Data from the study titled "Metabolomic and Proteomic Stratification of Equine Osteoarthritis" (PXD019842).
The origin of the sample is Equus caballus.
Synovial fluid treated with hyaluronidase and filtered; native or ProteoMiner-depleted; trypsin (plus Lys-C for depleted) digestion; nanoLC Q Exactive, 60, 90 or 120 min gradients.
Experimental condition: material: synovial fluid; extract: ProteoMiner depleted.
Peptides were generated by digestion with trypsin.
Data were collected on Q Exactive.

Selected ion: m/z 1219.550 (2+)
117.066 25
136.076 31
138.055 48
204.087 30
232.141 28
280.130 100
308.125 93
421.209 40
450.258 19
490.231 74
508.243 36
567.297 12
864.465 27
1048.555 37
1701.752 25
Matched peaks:
* 567.297 = y4+
* 864.465 = y7+ +PTV
* 1048.555 = y9+ +PS
* 308.125 = b2+ +[Carbamidomethyl]-SY
* 421.209 = b3+ +L
* 508.243 = b4+ +S
* 490.231 = b4-H2O+
* 117.066 = a1+
* 280.130 = a2+
* 136.076 = imm Y
First choice: [Carbamidomethyl]-SYLSMVGSC[Carbamidomethyl]C[Carbamidomethyl]TSPSPTVC[Carbamidomethyl]FLK 40%; else none of these 60%